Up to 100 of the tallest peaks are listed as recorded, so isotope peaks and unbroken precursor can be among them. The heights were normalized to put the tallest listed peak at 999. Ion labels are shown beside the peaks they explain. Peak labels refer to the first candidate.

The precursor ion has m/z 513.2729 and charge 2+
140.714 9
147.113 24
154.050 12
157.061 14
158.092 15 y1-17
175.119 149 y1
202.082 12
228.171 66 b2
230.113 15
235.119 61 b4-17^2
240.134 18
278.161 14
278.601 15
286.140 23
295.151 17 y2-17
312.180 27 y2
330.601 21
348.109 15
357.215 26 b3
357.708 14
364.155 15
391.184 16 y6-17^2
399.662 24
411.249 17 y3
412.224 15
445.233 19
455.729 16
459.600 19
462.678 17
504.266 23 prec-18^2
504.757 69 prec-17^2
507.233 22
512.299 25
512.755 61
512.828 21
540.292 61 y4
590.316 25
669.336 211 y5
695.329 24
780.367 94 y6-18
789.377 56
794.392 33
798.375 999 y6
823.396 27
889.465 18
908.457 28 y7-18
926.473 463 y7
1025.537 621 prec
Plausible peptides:
1. VKEEEVHR [99%]
Modified residues: none
Elemental formula: C43H72N14O15
Calculated mass: 1024.5302 Da
Mass error: +1.1 ppm
Matched intensity: 82%
Source protein: Golgin subfamily B member 1 (GOLGB1, Q14789)
Residues: 2636-2643
Order not fixed by the main ion series: none

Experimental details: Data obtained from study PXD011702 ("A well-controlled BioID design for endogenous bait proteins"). Source organism: Homo sapiens. Sample details: strain: HCT116; material: cells; treatment: doxorubicin and biotin; dose: doxorubicin 1 µM; biotin 50 µM; time: 24 h; medium: McCoy's 5A with dialyzed FBS; extract: streptavidin enrichment of biotinylated proteins. The digestion used trypsin. The spectra were recorded on Q Exactive. These are deconvoluted peaks, so an ion of higher charge, the precursor included, can appear at its 1+ m/z.